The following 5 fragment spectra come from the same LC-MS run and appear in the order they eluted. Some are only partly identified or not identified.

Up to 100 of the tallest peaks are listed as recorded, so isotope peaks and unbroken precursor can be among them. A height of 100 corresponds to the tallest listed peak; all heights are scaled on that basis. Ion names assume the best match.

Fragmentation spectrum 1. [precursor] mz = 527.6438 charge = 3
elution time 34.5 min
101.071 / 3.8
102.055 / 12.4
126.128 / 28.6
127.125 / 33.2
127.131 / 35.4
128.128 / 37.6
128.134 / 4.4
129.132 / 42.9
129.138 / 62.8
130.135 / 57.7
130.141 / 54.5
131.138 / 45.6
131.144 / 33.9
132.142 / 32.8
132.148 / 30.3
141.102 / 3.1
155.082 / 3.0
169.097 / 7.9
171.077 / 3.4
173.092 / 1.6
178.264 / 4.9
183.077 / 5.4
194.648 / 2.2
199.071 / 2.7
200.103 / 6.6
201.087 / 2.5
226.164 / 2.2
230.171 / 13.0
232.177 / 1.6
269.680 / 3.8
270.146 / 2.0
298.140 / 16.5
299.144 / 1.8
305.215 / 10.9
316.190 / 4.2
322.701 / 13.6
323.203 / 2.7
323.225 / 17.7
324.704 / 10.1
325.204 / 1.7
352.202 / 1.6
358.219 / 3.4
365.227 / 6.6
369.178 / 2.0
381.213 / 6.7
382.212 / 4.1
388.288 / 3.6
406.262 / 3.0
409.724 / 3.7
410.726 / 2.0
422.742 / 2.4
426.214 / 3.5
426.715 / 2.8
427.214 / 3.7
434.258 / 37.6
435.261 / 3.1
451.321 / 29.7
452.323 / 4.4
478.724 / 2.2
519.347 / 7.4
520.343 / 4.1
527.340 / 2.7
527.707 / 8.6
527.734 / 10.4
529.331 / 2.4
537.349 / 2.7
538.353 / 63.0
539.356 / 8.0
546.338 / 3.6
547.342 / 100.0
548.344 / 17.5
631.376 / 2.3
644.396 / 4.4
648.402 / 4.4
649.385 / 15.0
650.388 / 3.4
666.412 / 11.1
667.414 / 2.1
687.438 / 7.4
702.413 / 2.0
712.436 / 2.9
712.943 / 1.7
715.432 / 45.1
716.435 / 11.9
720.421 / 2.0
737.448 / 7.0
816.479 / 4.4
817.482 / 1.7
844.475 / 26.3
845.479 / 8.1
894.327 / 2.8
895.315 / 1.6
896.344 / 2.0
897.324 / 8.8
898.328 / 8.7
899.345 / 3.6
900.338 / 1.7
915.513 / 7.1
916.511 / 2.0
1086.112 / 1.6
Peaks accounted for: {"101.071": "Q immonium", "102.055": "E immonium", "126.128": "reporter", "127.125": "reporter", "127.131": "reporter", "128.128": "reporter", "128.134": "reporter", "129.132": "reporter", "129.138": "reporter", "130.135": "reporter", "130.141": "reporter", "131.138": "reporter", "131.144": "reporter", "132.142": "reporter", "132.148": "reporter", "141.102": "int(PA-CO)", "169.097": "int(PA)", "173.092": "int(AE-CO)", "183.077": "int(AE-H2O)", "200.103": "int(AQ)", "201.087": "int(AE)", "226.164": "y1++", "269.680": "y2++", "298.140": "int(PAE)", "299.144": "int(PAE) isotope", "305.215": "intact tag", "324.704": "y3-H2O++", "325.204": "y3-H2O++ isotope", "369.178": "int(PAEA)", "406.262": "a1", "434.258": "b1", "435.261": "b1 isotope", "451.321": "y1", "452.323": "y1 isotope", "519.347": "a2", "520.343": "y2-H2O", "529.331": "b2-H2O", "538.353": "y2", "539.356": "y2 isotope", "547.342": "b2", "548.344": "b2 isotope", "644.396": "b3", "648.402": "y3-H2O", "649.385": "y3-NH3", "650.388": "y3-NH3 isotope", "666.412": "y3", "667.414": "y3 isotope", "687.438": "a4", "715.432": "b4", "716.435": "b4 isotope", "720.421": "y4-NH3", "737.448": "y4", "816.479": "a5", "817.482": "a5 isotope", "844.475": "b5", "845.479": "b5 isotope", "915.513": "b6", "916.511": "b6 isotope"}
Proposed sequence: [TMTpro]-ELPAEAQSK[TMTpro], 0.99
Molecular formula: C57[13C]14H119N13[15N]4O22; Calculated mass: 1579.9067 Da; Mass error: +1.8 ppm; Precursor neutral mass: 1579.910 Da; Stretches of unproven order: none

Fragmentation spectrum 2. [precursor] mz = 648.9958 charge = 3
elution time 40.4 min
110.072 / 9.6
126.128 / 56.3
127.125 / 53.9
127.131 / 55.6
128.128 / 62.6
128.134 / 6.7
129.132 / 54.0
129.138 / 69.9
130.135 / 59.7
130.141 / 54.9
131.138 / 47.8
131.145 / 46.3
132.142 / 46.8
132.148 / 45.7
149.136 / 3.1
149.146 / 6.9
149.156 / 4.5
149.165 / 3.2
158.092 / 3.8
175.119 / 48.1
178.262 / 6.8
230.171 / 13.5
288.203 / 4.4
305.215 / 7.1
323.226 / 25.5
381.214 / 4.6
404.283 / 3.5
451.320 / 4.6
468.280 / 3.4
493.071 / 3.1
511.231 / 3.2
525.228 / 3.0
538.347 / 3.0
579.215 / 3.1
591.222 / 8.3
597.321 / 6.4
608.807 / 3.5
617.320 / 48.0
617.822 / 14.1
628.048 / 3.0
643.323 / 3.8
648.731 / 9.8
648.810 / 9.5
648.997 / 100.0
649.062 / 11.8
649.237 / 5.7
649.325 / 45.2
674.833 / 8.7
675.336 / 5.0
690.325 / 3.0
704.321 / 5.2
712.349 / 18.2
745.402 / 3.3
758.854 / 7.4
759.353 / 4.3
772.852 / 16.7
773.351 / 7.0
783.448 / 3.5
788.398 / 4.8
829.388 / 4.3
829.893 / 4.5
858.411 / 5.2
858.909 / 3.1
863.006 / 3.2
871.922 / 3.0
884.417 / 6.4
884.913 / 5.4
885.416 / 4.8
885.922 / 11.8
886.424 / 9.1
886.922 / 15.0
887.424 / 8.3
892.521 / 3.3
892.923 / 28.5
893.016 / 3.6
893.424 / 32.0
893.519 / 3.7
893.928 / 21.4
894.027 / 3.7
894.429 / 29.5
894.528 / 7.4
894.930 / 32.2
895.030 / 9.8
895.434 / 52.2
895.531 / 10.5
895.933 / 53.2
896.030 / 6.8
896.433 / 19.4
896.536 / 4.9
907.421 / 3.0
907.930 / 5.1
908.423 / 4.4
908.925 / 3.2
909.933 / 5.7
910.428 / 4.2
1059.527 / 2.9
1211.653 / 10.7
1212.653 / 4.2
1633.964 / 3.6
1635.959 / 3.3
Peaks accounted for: no assignments
Proposed sequence: unknown
Precursor neutral mass: 1943.966 Da

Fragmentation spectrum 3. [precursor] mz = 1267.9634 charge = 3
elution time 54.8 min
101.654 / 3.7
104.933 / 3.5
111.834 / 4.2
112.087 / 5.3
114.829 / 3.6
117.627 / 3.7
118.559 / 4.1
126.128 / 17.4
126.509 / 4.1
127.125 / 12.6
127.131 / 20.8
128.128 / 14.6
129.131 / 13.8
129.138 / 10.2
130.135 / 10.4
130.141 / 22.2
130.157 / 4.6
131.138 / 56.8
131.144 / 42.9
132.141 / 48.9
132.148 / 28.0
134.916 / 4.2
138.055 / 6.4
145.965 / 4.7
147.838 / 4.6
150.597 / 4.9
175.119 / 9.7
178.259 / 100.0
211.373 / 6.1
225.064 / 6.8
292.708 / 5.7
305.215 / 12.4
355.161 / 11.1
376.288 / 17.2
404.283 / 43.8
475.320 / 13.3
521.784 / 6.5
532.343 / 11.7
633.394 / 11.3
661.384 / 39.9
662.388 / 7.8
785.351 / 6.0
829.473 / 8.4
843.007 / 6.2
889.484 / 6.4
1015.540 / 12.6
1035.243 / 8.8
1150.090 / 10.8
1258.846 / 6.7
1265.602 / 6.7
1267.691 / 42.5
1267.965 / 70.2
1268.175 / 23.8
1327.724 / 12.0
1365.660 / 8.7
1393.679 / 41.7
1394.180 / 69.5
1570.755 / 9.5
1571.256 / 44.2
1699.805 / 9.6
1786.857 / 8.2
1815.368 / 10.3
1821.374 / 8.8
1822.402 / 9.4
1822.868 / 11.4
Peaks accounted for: {"112.087": "R-NH3 immonium", "126.128": "reporter", "127.125": "reporter", "127.131": "reporter", "128.128": "reporter", "129.131": "reporter", "129.138": "reporter", "130.135": "reporter", "130.141": "reporter", "131.138": "reporter", "131.144": "reporter", "132.141": "reporter", "132.148": "reporter", "175.119": "y1", "305.215": "intact tag", "355.161": "int(AGEP)", "376.288": "a1", "404.283": "b1", "475.320": "b2", "532.343": "b3", "661.384": "b4", "662.388": "b4 isotope", "829.473": "b6", "1015.540": "b8", "1327.724": "y12", "1393.679": "y25++", "1394.180": "y25++ isotope", "1570.755": "y29++", "1571.256": "y29++ isotope"}
Proposed sequence: [TMTpro]-VAGEPAADGTVAC[Carbamidomethyl]PC[Carbamidomethyl]C[Carbamidomethyl]QAPTRPQALSTNLQLSR at M+1, 0.40; or [TMTpro]-VAGEPAADGTVAC[Carbamidomethyl]PC[Carbamidomethyl]C[Carbamidomethyl]Q[Deamidated]APTRPQALSTNLQLSR, 0.35; or none of these, 0.25
Deamidation and a 13C precursor both add about 1 Da.
Precursor neutral mass: 3800.868 Da (M+1 peak)

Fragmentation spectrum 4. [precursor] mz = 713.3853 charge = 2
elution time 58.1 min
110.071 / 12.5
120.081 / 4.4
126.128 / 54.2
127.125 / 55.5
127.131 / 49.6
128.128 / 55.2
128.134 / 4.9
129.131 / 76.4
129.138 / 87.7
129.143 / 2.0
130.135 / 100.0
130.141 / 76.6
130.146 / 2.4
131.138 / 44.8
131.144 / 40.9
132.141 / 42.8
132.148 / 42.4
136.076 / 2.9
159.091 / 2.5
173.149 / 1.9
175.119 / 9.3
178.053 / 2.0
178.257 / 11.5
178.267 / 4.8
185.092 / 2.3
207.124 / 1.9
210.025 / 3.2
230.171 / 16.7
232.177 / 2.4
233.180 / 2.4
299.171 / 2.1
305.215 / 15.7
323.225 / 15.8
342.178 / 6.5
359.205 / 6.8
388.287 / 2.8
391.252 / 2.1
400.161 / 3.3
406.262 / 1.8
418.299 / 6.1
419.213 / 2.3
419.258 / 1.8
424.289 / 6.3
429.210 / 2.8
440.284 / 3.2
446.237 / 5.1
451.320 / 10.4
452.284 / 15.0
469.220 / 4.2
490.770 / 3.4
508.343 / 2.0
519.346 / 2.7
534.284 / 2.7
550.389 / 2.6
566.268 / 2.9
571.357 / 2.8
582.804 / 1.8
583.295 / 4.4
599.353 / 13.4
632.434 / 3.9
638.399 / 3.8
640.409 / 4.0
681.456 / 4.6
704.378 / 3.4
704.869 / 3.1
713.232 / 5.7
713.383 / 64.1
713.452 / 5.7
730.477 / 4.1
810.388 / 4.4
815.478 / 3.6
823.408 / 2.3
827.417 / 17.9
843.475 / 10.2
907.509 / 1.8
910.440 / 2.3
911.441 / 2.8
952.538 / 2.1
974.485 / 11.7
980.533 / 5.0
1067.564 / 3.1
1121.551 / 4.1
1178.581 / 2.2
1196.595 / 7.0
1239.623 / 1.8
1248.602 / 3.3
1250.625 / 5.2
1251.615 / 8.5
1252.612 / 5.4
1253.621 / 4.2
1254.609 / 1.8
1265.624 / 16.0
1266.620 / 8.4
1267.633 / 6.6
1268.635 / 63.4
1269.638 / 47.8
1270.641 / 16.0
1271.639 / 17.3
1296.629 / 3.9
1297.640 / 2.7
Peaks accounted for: {"110.071": "H immonium", "120.081": "F immonium", "126.128": "reporter", "127.125": "reporter", "127.131": "reporter", "128.128": "reporter", "128.134": "reporter", "129.131": "reporter", "129.138": "reporter", "129.143": "reporter", "130.135": "reporter", "130.141": "reporter", "130.146": "reporter", "131.138": "reporter", "131.144": "reporter", "132.141": "reporter", "132.148": "reporter", "175.119": "y1", "305.215": "intact tag", "342.178": "y3-NH3", "359.205": "y3", "424.289": "a1", "429.210": "y4-NH3", "446.237": "y4", "452.284": "b1", "469.220": "int(PFHS)", "490.770": "b5++", "534.284": "b6++", "566.268": "y5-NH3", "571.357": "a2", "583.295": "y5", "599.353": "b2", "704.378": "p-H2O++", "704.869": "p-NH3++", "713.383": "p++", "810.388": "y7-NH3", "815.478": "a4", "827.417": "y7", "843.475": "b4", "952.538": "a5", "974.485": "y8", "980.533": "b5", "1067.564": "b6"}
Proposed sequence: [TMTpro]-FFPFHSPSR, 0.99
Molecular formula: C63[13C]7H97N15[15N]2O15; Calculated mass: 1424.7526 Da; Mass error: +2.4 ppm; Precursor neutral mass: 1424.756 Da; Stretches of unproven order: P3-F4, P7-S8

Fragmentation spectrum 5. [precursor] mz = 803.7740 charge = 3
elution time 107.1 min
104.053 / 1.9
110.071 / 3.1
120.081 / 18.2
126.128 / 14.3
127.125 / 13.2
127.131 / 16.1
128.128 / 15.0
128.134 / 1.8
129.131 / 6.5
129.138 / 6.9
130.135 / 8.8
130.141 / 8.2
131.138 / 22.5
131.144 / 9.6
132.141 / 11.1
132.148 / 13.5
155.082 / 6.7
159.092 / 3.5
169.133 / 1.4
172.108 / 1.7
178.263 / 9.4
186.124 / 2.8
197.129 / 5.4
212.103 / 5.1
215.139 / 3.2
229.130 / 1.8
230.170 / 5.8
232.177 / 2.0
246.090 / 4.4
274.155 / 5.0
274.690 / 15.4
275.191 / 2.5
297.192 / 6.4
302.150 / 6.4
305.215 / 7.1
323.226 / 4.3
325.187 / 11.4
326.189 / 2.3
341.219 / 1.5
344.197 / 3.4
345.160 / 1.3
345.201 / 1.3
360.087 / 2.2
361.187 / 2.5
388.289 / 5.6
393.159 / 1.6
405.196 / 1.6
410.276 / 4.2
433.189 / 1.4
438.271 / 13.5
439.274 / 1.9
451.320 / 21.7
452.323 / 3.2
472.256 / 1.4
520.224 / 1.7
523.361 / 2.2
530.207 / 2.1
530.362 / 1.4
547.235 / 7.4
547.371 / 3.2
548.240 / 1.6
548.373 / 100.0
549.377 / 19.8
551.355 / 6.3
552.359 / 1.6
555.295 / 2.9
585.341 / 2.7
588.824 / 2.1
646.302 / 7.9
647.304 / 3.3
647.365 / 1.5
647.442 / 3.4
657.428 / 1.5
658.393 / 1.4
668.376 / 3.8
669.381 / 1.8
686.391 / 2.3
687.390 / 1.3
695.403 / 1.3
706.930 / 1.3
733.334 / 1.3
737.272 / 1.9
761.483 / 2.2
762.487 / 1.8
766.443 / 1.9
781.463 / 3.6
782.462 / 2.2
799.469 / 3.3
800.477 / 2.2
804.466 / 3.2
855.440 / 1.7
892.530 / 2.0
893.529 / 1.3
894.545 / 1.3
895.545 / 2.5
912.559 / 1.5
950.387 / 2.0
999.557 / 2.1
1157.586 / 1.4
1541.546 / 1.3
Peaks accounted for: {"104.053": "M immonium", "120.081": "F immonium", "126.128": "reporter", "127.125": "reporter", "127.131": "reporter", "128.128": "reporter", "128.134": "reporter", "129.131": "reporter", "129.138": "reporter", "130.135": "reporter", "130.141": "reporter", "131.138": "reporter", "131.144": "reporter", "132.141": "reporter", "132.148": "reporter", "155.082": "int(PG)", "197.129": "b2-H2O", "212.103": "int(PGG)", "215.139": "b2", "246.090": "int(MN)", "274.690": "y2++", "275.191": "y2++ isotope", "302.150": "int(FPG)", "305.215": "intact tag", "325.187": "int(PGGL)", "326.189": "int(PGGL) isotope", "341.219": "int(GGLL)", "344.197": "b3-H2O", "345.160": "int(MNV)", "345.201": "b3-H2O isotope", "393.159": "int(FMN)", "433.189": "int(PGFM)", "438.271": "int(PGGLL)", "439.274": "int(PGGLL) isotope", "451.320": "y1", "452.323": "y1 isotope", "530.362": "y2-H2O", "547.235": "int(PGFMN)", "548.240": "int(PGFMN) isotope", "548.373": "y2", "549.377": "y2 isotope", "551.355": "int(PGGLLI)", "552.359": "int(PGGLLI) isotope", "555.295": "b6-H2O", "588.824": "y8-NH3++", "646.302": "int(PGFMNV)", "647.304": "int(PGFMNV) isotope", "647.442": "y3", "658.393": "a7", "668.376": "b7-H2O", "669.381": "b7-H2O isotope", "686.391": "b7", "687.390": "b7 isotope", "761.483": "y4", "762.487": "y4 isotope", "781.463": "b8-H2O", "782.462": "b8-H2O isotope", "799.469": "b8", "800.477": "b8 isotope", "892.530": "y5", "893.529": "y5 isotope", "894.545": "b9-H2O", "912.559": "b9"}
Proposed sequence: LTFPGGLLIGC[Carbamidomethyl]SPGFMNVPK[TMTpro], 0.99
Molecular formula: C105[13C]7H178N24[15N]2O28S2; Calculated mass: 2408.2921 Da; Mass error: +3.4 ppm; Precursor neutral mass: 2408.300 Da; Stretches of unproven order: L1-T2, F3-L7, G10-F15

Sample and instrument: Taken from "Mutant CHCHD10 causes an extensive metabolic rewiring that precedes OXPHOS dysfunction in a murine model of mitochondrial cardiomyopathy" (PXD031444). Organism(s): Mus musculus. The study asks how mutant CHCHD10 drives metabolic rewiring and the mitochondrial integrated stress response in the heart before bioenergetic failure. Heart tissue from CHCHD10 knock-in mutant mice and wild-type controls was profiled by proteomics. Experimental condition: material: heart. The peptides result from digestion with trypsin. Fragmentation was carried out by HCD, with Orbitrap Fusion Lumos as the instrument.